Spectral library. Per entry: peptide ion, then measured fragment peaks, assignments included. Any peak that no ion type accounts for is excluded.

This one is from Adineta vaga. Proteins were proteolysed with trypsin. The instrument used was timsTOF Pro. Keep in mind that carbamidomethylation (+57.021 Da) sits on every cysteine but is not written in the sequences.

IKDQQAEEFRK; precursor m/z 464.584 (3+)
```
244.130|16.1 "internal-KD";
281.159|18.5 "y4-H2O++";
340.184|6.6 "b3-NH3+";
345.685|6.0 "y5-H2O++";
372.153|5.1 "internal-DQQ";
443.191|6.0 "internal-DQQA";
445.231|6.8 "y7-H2O++";
450.285|23.1 "y3+";
500.246|25.3 "internal-KDQQ";
509.750|9.1 "y8-NH3++";
566.771|12.7 "y9-H2O++";
575.778|8.9 "y9++";
579.323|67.6 "y4+";
613.323|7.2 "b5+";
630.822|6.9 "y10-H2O++";
631.319|28.9 "y10-NH3++";
639.822|91.2 "y10++";
667.348|11.5 "b6-NH3+";
684.374|13.5 "b6+";
690.357|17.3 "y5-H2O+";
708.365|100.0 "y5+";
761.393|6.5 "y6-H2O+";
779.402|98.6 "y6+";
907.465|36.0 "y7+";
1133.519|6.4 "y9-NH3+";
1150.542|8.9 "y9+"
```
Conf.: very high, 99%

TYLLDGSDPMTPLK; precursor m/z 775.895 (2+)
```
237.124|41.7 "a2+";
265.120|49.0 "b2+";
330.152|3.0 "internal-PMT";
342.205|11.5 "internal-LLD";
357.251|50.8 "y3+";
360.186|5.2 "b3-H2O+";
378.203|68.8 "b3+";
458.299|12.1 "y4+";
463.290|3.3 "a4+";
473.282|4.3 "b4-H2O+";
491.289|8.5 "b4+";
588.309|3.2 "b5-H2O+";
589.345|3.4 "y5+";
606.308|6.9 "b5+";
635.330|6.6 "y12-NH3++";
643.840|10.7 "y12++";
645.333|5.5 "b6-H2O+";
663.345|3.0 "b6+";
668.387|4.4 "y6-H2O+";
686.393|66.4 "y6+";
766.887|4.4 "parent-H2O++";
783.412|5.8 "y7-H2O+";
801.420|21.9 "y7+";
865.400|12.5 "b8+";
888.442|19.0 "y8+";
945.469|63.1 "y9+";
1042.479|7.6 "y10-H2O+";
1060.498|100.0 "y10+";
1156.566|3.5 "y11-NH3+";
1173.582|50.2 "y11+";
1194.548|3.7 "b11+";
1268.649|3.9 "y12-H2O+";
1286.663|27.9 "y12+";
1287.671|29.3 "y12+ M+1"
```
Conf.: very high, 99%